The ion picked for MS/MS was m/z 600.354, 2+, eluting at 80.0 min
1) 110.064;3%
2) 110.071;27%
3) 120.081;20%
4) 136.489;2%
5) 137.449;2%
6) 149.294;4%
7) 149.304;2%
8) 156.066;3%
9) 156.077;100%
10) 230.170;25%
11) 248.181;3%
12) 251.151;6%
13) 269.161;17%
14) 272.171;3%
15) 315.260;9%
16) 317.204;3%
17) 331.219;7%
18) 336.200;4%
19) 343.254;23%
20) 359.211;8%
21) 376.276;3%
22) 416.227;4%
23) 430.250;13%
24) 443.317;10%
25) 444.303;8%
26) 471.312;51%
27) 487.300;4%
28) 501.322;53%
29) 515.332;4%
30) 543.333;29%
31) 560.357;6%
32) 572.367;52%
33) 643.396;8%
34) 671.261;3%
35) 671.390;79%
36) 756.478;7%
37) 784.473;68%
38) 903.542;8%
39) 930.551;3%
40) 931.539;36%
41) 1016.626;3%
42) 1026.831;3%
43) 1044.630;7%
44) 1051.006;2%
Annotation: y1 at 156.077, b4 at 671.390, b5 at 784.473, b6 at 931.539, b3 at 543.333, immonium H at 110.071, intact tag at 230.170, immonium F at 120.081, y2 at 269.161, b2 at 430.250, b1 at 359.211, a6 at 903.542, a4 at 643.396, a1 at 331.219, a5 at 756.478, b7 at 1044.630, y2-H2O at 251.151, a3 at 515.332, y3 at 416.227, a7 at 1016.626
Putative IDs: {"[TMT6plex]-EALQLFIH": "firm"}
Modifications: a TMT 6/10/11-plex tag on the N-terminus; Formula: C54[13C]4H91N12[15N]O14; Explained intensity: 65%; Bond coverage: 7 of 7; From protein: Procollagen-lysine,2-oxoglutarate 5-dioxygenase 2 (Plod2, Q9R0B9); Protein positions: 326-333; Organism: Mus musculus; Specificity: one end was not made by the enzyme; Stretches of unproven order: none

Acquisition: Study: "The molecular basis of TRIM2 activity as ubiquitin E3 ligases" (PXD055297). Organisms in this study: Homo sapiens and Mus musculus. Digested with trypsin. Fragmented using HCD.